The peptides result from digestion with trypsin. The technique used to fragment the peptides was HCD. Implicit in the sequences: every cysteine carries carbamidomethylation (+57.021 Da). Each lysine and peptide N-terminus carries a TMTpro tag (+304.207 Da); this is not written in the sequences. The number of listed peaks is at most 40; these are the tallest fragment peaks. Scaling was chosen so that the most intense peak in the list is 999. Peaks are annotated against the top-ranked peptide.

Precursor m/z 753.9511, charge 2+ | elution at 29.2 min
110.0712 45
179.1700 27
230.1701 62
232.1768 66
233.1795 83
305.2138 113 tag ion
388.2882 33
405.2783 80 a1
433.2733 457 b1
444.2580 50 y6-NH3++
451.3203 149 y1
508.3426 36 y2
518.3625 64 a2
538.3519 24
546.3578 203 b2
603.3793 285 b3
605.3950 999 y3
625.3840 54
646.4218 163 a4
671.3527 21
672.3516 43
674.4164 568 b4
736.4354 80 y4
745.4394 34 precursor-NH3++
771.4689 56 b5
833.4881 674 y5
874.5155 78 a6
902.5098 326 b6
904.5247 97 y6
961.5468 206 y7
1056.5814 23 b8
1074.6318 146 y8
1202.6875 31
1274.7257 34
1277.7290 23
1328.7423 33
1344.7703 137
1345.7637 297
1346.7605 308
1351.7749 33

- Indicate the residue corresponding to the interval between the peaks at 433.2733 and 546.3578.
  Difference 113.0845, in line with leucine or isoleucine (L/I) (residue mass 113.0841).

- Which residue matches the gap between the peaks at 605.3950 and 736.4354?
  The gap amounts to 131.0404; the matching residue is methionine (M) at residue mass 131.0405.

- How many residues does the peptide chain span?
  Residues: 9.

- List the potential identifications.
  QIGAPMPGK (confidence 99%)